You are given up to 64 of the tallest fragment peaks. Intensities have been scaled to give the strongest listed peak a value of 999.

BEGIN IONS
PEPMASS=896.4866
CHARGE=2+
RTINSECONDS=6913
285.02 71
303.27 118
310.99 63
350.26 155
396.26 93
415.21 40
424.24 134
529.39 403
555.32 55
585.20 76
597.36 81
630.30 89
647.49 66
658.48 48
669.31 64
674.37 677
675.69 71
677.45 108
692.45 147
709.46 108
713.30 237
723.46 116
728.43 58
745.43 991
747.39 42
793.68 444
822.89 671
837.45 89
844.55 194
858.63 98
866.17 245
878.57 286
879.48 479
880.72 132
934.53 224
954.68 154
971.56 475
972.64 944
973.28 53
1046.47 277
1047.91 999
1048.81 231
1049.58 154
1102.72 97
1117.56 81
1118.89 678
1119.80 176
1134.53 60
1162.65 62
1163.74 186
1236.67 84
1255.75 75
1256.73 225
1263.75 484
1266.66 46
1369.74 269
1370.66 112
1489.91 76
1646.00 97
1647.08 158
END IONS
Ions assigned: 303.27 = y3 +GVK | 529.39 = y5 +PE | 658.48 = y6 +E | 745.43 = y7 +S | 858.63 = y8 +I | 971.56 = y9 +L | 1118.89 = y10 +F | 1255.75 = y11 +H | 424.24 = b4 | 674.37 = b6 +LH | 934.53 = b8 +FL | 1263.75 = b11 +ISE | 1489.91 = b13 +PE | 1646.00 = b15 +GV | 415.21 = y4-NH3 | 728.43 = y7-NH3 | 396.26 = a4 | 1119.80 = y10 M+1
Peptide call: (-17.03)-QQAILHFLISEPEGVK
Conf.: high
Other contenders: n/a
PTMs: cyclisation to pyroglutamate on the N-terminus; Intensity explained: 37%; Protein match: Replication restart protein PriA (priA, P94461); Precursor neutral mass: 1790.959 Da; Stretches of unproven order: Q1-I4, P12-E13, G14-V15

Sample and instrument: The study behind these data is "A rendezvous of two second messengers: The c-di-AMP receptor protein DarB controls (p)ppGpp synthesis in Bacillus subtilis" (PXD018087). Sample from Bacillus subtilis subsp. subtilis str. 168. Cleaved with trypsin. MS/MS fragmentation: CID. Fragment m/z values are accurate only to about 0.5.